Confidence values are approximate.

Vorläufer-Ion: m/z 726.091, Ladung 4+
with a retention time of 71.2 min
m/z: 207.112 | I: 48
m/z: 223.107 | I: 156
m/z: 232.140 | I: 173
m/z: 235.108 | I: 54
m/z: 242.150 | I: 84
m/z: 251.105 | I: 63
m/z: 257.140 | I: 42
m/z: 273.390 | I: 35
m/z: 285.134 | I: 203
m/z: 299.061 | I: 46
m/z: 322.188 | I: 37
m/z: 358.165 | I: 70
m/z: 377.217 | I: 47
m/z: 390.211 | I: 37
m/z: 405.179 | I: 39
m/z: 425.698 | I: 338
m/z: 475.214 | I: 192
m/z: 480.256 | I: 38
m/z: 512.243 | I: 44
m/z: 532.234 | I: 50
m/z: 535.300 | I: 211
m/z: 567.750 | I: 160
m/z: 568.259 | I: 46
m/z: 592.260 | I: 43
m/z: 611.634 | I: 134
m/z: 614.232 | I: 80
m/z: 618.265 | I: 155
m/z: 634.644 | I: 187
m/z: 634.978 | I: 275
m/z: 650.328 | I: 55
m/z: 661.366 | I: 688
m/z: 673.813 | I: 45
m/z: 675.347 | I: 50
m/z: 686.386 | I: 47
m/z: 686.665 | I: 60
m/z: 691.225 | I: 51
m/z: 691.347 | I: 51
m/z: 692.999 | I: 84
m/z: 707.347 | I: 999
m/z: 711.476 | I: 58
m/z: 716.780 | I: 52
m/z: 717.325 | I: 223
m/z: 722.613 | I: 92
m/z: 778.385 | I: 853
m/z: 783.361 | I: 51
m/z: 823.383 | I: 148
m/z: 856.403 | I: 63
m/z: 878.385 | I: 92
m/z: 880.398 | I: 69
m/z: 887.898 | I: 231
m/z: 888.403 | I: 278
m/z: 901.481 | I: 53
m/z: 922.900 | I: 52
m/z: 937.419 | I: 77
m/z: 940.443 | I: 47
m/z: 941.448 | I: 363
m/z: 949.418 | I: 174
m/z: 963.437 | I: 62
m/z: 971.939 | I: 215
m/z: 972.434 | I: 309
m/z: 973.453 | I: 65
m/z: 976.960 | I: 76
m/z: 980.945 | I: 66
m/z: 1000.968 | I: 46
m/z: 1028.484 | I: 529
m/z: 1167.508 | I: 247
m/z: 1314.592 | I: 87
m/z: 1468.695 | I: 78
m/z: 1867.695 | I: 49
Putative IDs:
#1 AM[Oxidation]RENPYANAGKNPDEVSYAGDNFVR, probability 99%
Modifications: oxidation on M2; Molecular formula: C123H185N37O43S; Matched intensity: 61%; Cleavages seen: 16 of 25; Protein's organism: Homo sapiens; Precursor neutral mass: 2900.335 Da; Residues the ladder does not order: A1-N5, G11-N13, P14-D15, N23-F24, V25-R26
Fragment assignments:
207.112,int(YA-28)
223.107,int(SY-28)
235.108,int(YA)
251.105,int(SY)
358.165,b6^2
475.214,b8^2
532.234,b9^2
535.300,y4
567.750,b10^2
592.260,b16^3
618.265,b5
650.328,y5
707.347,y6
717.325,b13^2
778.385,y7
783.361,y14-17^2
823.383,b15^2
878.385,b7
887.898,b16^2
888.403,b16^2+i
937.419,b17^2
941.448,y8
949.418,b8
971.939,b18-18^2
972.434,b18-17^2
976.960,y18^2
980.945,b18^2
1028.484,y9
1314.592,b24^2
1468.695,y13

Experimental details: Species of origin: Homo sapiens. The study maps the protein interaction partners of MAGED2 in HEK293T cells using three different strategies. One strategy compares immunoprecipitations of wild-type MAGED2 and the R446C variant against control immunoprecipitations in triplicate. Sample conditions: strain: HEK293T; material: cells. Digestion enzyme: trypsin. The method of fragmentation was HCD.